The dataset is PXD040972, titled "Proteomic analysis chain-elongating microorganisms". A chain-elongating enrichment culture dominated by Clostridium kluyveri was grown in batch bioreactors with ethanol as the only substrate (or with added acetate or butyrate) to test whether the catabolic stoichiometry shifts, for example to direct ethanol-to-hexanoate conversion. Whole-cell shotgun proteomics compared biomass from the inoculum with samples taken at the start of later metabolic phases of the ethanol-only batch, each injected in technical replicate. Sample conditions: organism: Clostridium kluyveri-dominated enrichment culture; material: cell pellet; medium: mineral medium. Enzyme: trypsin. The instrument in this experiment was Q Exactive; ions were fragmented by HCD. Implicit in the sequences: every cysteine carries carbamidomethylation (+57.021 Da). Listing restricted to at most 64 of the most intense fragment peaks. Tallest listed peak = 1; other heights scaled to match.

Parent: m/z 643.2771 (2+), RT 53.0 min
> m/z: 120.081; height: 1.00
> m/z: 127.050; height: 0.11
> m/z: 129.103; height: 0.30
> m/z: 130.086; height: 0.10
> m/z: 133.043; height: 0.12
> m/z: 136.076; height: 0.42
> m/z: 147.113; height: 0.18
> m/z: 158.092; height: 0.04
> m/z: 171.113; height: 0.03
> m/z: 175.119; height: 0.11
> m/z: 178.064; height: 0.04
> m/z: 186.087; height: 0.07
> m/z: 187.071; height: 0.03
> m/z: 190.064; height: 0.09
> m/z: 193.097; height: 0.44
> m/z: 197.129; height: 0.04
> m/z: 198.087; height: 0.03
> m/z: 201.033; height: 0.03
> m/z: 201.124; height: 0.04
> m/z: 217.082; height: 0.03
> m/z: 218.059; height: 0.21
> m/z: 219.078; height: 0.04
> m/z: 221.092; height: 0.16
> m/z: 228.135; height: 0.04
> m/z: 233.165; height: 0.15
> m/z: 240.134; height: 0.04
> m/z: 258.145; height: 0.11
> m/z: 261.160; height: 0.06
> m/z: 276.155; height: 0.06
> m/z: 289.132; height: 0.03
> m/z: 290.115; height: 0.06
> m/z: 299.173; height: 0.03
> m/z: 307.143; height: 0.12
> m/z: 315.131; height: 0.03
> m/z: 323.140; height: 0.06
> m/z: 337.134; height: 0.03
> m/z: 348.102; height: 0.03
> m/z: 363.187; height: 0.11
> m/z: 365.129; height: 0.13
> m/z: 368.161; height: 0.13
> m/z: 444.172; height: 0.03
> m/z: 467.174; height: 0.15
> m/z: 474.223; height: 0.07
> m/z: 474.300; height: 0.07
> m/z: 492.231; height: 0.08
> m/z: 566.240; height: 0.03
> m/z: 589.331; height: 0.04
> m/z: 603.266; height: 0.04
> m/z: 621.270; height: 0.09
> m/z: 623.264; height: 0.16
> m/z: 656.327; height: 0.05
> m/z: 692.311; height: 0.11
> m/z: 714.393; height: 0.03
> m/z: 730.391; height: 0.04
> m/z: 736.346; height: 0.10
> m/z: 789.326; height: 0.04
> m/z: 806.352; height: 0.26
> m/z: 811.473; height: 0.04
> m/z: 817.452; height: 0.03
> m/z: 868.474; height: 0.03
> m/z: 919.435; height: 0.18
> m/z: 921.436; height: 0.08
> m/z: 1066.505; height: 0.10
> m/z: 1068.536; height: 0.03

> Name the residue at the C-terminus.
Lysine [K].

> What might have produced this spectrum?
{"CGFGQLGVCCK": "99%"}

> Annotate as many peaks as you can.
120.08  immonium F
129.10  y1-H2O
130.09  y1-NH3
133.04  a1
147.11  y1
190.06  a2
218.06  b2
289.13  y2-H2O
290.12  y2-NH3
299.17  internal GQL
307.14  y2
337.13  a3
365.13  b3
467.17  y3
566.24  y4
623.26  y5
736.35  y6
921.44  y8